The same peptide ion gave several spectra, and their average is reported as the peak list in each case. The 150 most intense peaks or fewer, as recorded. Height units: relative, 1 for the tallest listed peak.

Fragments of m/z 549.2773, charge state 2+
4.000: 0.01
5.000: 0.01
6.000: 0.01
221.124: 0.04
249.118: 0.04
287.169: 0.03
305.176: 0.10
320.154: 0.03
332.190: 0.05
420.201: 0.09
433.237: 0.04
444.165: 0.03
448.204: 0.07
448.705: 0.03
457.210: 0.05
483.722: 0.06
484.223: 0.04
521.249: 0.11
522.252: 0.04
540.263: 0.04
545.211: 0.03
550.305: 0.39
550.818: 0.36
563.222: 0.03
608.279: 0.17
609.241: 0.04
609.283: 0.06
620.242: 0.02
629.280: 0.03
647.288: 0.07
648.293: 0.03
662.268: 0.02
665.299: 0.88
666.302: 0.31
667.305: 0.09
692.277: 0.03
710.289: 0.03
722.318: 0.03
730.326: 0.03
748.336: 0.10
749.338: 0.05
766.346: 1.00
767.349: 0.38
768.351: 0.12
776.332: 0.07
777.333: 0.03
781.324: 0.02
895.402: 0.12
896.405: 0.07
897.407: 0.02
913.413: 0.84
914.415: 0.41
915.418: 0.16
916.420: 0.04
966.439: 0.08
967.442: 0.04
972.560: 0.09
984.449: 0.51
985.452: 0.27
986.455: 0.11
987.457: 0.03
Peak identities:
  221.124 FT-CO internal
  249.118 FT internal
  287.169 y3-H2O
  305.176 y3
  320.154 AFT internal
  332.190 b3
  420.201 y4
  433.237 b4
  448.204 y9-H2O++
  448.705 y9-H2O++ 13C
  457.210 y9++
  483.722 y10-H2O++
  484.223 y10-H2O++ 13C
  521.249 y5
  522.252 y5 13C
  540.263 prec-H2O++
  608.279 y6
  609.283 y6 13C
  647.288 y7-H2O
  648.293 y7-H2O 13C
  665.299 y7
  666.302 y7 13C
  667.305 y7 13C2
  748.336 y8-H2O
  749.338 y8-H2O 13C
  766.346 y8
  767.349 y8 13C
  768.351 y8 13C2
  895.402 y9-H2O
  896.405 y9-H2O 13C
  897.407 y9-H2O 13C2
  913.413 y9
  914.415 y9 13C
  915.418 y9 13C2
  916.420 y9 13C3
  966.439 y10-H2O
  967.442 y10-H2O 13C
  984.449 y10
  985.452 y10 13C
  986.455 y10 13C2
  987.457 y10 13C3
Top candidate: IAFTGSTDTGK
How sure: 99%
PTMs: none | Theoretical neutral mass: 1096.5401 Da | Matched intensity: 84% | Bonds covered: 8 of 10 | Residues the ladder does not order: T9-K11

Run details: In terms of species, the sample is from Zea mays. Fragmentation was done with CID.